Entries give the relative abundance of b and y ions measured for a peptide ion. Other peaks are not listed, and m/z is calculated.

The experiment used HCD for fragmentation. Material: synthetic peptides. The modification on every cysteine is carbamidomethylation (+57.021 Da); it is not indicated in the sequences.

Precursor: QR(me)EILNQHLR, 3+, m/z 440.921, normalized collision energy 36
BEGIN PEAKS
175.119 : 61.0 [y1]
213.135 : 13.0 [y3^2]
214.616 : 7.0 [b3^2]
288.203 : 64.0 [y2]
299.183 : 6.0 [b2]
425.262 : 63.0 [y3]
428.225 : 100.0 [b3]
541.309 : 88.0 [b4]
553.320 : 37.0 [y4]
596.849 : 4.0 [y9^2]
654.393 : 43.0 [b5]
667.363 : 53.0 [y5]
768.436 : 19.0 [b6]
780.448 : 12.0 [y6]
896.495 : 4.0 [b7]
END PEAKS

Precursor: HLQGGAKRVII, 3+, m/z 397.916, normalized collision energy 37
BEGIN PEAKS
132.102 : 26.0 [y1]
190.108 : 11.0 [b3^2]
218.619 : 4.0 [b4^2]
245.186 : 5.0 [y2]
247.130 : 1.0 [b5^2]
251.150 : 100.0 [b2]
379.209 : 13.0 [b3]
424.746 : 44.0 [b8^2]
436.230 : 17.0 [b4]
471.298 : 6.0 [y9^2]
474.280 : 6.0 [b9^2]
493.252 : 16.0 [b5]
500.355 : 19.0 [y4]
527.840 : 2.0 [y10^2]
530.822 : 2.0 [b10^2]
564.289 : 12.0 [b6]
628.450 : 23.0 [y5]
692.384 : 3.0 [b7]
699.488 : 9.0 [y6]
756.509 : 10.0 [y7]
813.531 : 33.0 [y8]
941.589 : 6.0 [y9]
END PEAKS

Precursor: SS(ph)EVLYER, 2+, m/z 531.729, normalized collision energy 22
BEGIN PEAKS
175.119 : 11.0 [y1]
255.038 : 10.0 [b2]
304.162 : 16.0 [y2]
384.080 : 6.0 [b3]
467.225 : 63.0 [y3]
483.149 : 18.0 [b4]
580.309 : 100.0 [y4]
596.233 : 3.0 [b5]
679.377 : 38.0 [y5]
808.420 : 13.0 [y6]
END PEAKS

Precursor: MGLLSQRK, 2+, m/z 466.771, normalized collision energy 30
BEGIN PEAKS
147.113 : 4.0 [y1]
189.069 : 48.0 [b2]
259.656 : 2.0 [y4^2]
302.153 : 51.0 [b3]
303.214 : 3.0 [y2]
316.198 : 17.0 [y5^2]
372.740 : 23.0 [y6^2]
401.251 : 51.0 [y7^2]
415.237 : 2.0 [b4]
431.272 : 6.0 [y3]
518.305 : 100.0 [y4]
631.389 : 89.0 [y5]
744.473 : 19.0 [y6]
801.494 : 69.0 [y7]
END PEAKS

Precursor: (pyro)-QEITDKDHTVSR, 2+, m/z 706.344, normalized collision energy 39
BEGIN PEAKS
175.119 : 28.0 [y1]
241.082 : 8.0 [b2]
262.151 : 23.0 [y2]
354.166 : 7.0 [b3]
357.680 : 3.0 [y6^2]
361.219 : 16.0 [y3]
421.728 : 18.0 [y7^2]
455.214 : 11.0 [b4]
462.267 : 36.0 [y4]
475.714 : 3.0 [b8^2]
479.241 : 9.0 [y8^2]
529.765 : 14.0 [y9^2]
586.307 : 4.0 [y10^2]
599.326 : 100.0 [y5]
714.353 : 49.0 [y6]
813.362 : 8.0 [b7]
842.448 : 27.0 [y7]
950.421 : 3.0 [b8]
957.475 : 25.0 [y8]
1058.522 : 23.0 [y9]
END PEAKS

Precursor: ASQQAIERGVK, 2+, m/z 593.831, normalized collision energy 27
BEGIN PEAKS
147.113 : 57.0 [y1]
159.076 : 11.0 [b2]
246.181 : 6.0 [y2]
287.135 : 13.0 [b3]
303.203 : 14.0 [y3]
415.194 : 25.0 [b4]
442.733 : 3.0 [b8^2]
450.767 : 15.0 [y8^2]
459.304 : 36.0 [y4]
471.244 : 27.0 [b9^2]
486.231 : 34.0 [b5]
514.796 : 83.0 [y9^2]
520.778 : 7.0 [b10^2]
558.312 : 78.0 [y10^2]
588.346 : 53.0 [y5]
599.315 : 8.0 [b6]
701.430 : 60.0 [y6]
728.357 : 8.0 [b7]
772.468 : 100.0 [y7]
884.458 : 10.0 [b8]
900.526 : 76.0 [y8]
941.480 : 22.0 [b9]
1028.585 : 3.0 [y9]
1040.548 : 72.0 [b10]
END PEAKS

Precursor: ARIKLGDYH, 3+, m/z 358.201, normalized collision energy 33
BEGIN PEAKS
156.077 : 100.0 [y1]
228.146 : 42.0 [b2]
291.708 : 11.0 [b5^2]
319.140 : 37.0 [y2]
320.219 : 3.0 [b6^2]
341.230 : 10.0 [b3]
434.167 : 6.0 [y3]
469.325 : 41.0 [b4]
491.188 : 28.0 [y4]
604.273 : 9.0 [y5]
754.457 : 2.0 [b7]
END PEAKS

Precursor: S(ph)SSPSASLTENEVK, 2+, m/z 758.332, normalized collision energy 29
BEGIN PEAKS
147.113 : 8.0 [y1]
246.181 : 8.0 [y2]
255.038 : 11.0 [b2]
342.070 : 9.0 [b3]
375.224 : 2.0 [y3]
489.267 : 7.0 [y4]
526.154 : 1.0 [b5]
539.275 : 1.0 [y10^2]
587.801 : 100.0 [y11^2]
618.309 : 6.0 [y5]
631.317 : 9.0 [y12^2]
719.357 : 23.0 [y6]
832.441 : 14.0 [y7]
919.473 : 37.0 [y8]
990.510 : 23.0 [y9]
1077.542 : 19.0 [y10]
1174.595 : 49.0 [y11]
END PEAKS

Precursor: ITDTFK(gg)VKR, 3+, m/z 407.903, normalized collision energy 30
BEGIN PEAKS
175.119 : 28.0 [y1]
215.139 : 9.0 [b2]
303.214 : 17.0 [y2]
322.714 : 7.0 [y4^2]
396.248 : 27.0 [y5^2]
402.282 : 27.0 [y3]
446.772 : 65.0 [y6^2]
504.285 : 63.0 [y7^2]
524.295 : 2.0 [b8^2]
554.809 : 100.0 [y8^2]
644.420 : 36.0 [y4]
791.489 : 26.0 [y5]
892.536 : 17.0 [y6]
1007.563 : 4.0 [y7]
END PEAKS

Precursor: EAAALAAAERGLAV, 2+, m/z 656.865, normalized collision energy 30
BEGIN PEAKS
118.086 : 12.0 [y1]
189.123 : 23.0 [y2]
201.087 : 18.0 [b2]
272.124 : 30.0 [b3]
343.161 : 27.0 [b4]
456.245 : 16.0 [b5]
506.265 : 3.0 [b11^2]
515.330 : 5.0 [y5]
527.282 : 11.0 [b6]
598.320 : 8.0 [b7]
644.373 : 14.0 [y6]
669.357 : 8.0 [b8]
715.410 : 35.0 [y7]
786.447 : 69.0 [y8]
857.484 : 100.0 [y9]
954.500 : 5.0 [b10]
970.568 : 39.0 [y10]
1011.522 : 7.0 [b11]
1041.605 : 18.0 [y11]
1112.642 : 10.0 [y12]
1124.606 : 10.0 [b12]
END PEAKS